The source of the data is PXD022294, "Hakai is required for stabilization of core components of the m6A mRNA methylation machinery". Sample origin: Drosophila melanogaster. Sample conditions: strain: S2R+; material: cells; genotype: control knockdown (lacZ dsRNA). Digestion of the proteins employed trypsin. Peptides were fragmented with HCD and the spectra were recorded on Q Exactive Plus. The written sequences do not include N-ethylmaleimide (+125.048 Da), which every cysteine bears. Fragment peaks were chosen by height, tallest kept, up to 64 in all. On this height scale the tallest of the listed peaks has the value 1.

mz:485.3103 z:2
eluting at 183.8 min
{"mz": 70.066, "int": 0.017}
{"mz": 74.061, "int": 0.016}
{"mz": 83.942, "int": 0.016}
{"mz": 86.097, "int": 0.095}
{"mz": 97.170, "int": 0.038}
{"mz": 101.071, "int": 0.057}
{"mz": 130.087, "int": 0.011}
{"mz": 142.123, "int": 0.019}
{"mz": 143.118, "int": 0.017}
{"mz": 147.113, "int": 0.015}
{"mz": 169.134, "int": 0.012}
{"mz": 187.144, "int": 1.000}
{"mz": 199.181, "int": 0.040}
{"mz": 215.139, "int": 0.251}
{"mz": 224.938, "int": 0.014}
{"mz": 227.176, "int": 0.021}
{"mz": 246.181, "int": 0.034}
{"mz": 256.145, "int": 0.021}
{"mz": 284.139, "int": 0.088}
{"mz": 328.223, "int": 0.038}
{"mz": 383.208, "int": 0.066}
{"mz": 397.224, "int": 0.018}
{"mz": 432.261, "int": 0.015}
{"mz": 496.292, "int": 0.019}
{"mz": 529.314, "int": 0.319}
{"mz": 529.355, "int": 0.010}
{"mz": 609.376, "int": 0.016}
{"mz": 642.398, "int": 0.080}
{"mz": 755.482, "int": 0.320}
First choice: TILLPWVK
P(correct): 99%
PTMs: none
Precursor error: +0.2 ppm
Share of listed intensity explained: 93%
Source protein: Eukaryotic translation initiation factor 3 subunit A (eIF3a, Q9VN25)
Protein positions: 148-155
Order not fixed by the main ion series: T1-I2
Assignments: [(187.144, "a2+"), (755.482, "y6+"), (529.314, "y4+"), (215.139, "b2+"), (86.097, "imm(L/I)"), (284.139, "PW internal"), (642.398, "y5+"), (383.208, "PWV internal"), (199.181, "IL-CO internal"), (328.223, "b3+"), (246.181, "y2+"), (227.176, "IL internal"), (256.145, "PW-CO internal"), (496.292, "LPWV internal"), (397.224, "LPW internal"), (70.066, "imm(P)"), (74.061, "a1+"), (432.261, "y3+"), (147.113, "y1+"), (130.087, "y1-NH3+")]